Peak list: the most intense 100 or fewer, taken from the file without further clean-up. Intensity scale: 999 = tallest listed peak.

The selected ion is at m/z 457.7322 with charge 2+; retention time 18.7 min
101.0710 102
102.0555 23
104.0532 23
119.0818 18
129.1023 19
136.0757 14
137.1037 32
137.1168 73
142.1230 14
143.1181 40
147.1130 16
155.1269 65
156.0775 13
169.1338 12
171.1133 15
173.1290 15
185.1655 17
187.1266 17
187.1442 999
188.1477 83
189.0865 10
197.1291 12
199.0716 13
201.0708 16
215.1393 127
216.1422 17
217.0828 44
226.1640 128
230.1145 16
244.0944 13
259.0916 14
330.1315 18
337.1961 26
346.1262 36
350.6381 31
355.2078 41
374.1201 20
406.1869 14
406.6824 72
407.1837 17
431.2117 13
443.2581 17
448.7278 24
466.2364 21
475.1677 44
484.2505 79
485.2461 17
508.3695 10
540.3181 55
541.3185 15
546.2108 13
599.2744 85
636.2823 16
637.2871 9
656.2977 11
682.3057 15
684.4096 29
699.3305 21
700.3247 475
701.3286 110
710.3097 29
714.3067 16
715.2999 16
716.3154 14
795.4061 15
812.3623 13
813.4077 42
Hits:
1. TLTDEEAK[Label:13C(6)15N(2)]	almost certain
Monoisotopic mass: 913.4484 Da; Precursor error: +1.6 ppm; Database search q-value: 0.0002; Protein's organism: Homo sapiens; Measured neutral mass: 913.450 Da; Residues whose order the peaks leave open: none
Peak identities:
102.0555 Imm-E
137.1168 y1-18
155.1269 y1
187.1442 a2
188.1477 a2 isotope
189.0865 internal-TD-28
197.1291 b2-18
199.0716 internal-TD-18
215.1393 b2
216.1422 b2 isotope
217.0828 internal-TD
226.1640 y2
259.0916 internal-EE
330.1315 internal-EEA
337.1961 y3-18
346.1262 internal-TDE
355.2078 y3
374.1201 internal-DEE
431.2117 b4
448.7278 precursor-18^2+
466.2364 y4-18
475.1677 internal-TDEE
484.2505 y4
599.2744 y5
682.3057 y6-18
700.3247 y6
701.3286 y6 isotope
795.4061 y7-18
813.4077 y7

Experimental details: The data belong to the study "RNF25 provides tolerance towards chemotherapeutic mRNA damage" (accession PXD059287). Sample organism: Homo sapiens. Sample conditions: strain: HAP1; material: cells; dose: 5 µM; time: 4 hours; extract: diGly (ubiquitin remnant) peptide enrichment. The digesting enzyme was trypsin. The fragmentation method was HCD, and the measurements were made on Q Exactive Plus.